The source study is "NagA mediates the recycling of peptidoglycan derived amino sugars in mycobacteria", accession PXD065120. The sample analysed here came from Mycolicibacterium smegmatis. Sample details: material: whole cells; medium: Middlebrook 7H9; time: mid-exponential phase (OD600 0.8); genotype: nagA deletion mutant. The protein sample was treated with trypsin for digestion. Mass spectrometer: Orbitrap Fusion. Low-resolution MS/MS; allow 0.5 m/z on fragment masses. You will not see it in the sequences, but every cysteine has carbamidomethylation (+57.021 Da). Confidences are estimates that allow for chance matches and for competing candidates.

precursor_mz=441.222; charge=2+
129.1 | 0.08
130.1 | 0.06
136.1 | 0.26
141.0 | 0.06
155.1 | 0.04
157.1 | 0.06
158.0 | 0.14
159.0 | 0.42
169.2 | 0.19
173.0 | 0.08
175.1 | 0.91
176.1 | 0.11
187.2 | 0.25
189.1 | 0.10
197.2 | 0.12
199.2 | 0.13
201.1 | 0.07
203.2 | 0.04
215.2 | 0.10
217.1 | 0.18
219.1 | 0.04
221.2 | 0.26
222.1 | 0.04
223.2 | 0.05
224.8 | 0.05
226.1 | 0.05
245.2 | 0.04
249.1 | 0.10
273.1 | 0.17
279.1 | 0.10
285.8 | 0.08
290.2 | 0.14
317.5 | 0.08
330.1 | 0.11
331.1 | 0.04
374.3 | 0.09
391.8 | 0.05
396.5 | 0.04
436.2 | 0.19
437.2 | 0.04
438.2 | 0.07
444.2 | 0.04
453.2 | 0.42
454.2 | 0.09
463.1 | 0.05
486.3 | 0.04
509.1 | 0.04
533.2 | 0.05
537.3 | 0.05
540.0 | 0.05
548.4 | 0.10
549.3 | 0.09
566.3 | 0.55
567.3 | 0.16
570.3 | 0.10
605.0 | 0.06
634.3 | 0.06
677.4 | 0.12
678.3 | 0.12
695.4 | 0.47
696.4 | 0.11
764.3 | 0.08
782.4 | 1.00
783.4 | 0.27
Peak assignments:
175.1	y1
290.2	y2
453.2	y3
566.3	y4
695.4	y5
782.4	y6
391.8	y6²⁺
187.2	b2
157.1	y1-H2O
273.1	y2-NH3
436.2	y3-NH3
677.4	y5-H2O
169.2	b2-H2O
159.0	a2
136.1	immonium Y
437.2	y3-NH3 13C
454.2	y3 13C
567.3	y4 13C
696.4	y5 13C
783.4	y6 13C
Candidates, best first:
#1 VSELYDR (almost certain, 99%)
Formula: C38H60N10O14
Monoisotopic mass: 880.4290 Da
Cleavages seen: 6 of 6
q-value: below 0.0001
Protein's organism: Mycolicibacterium smegmatis
Measured neutral mass: 880.429 Da
Order not shown by the fragments: none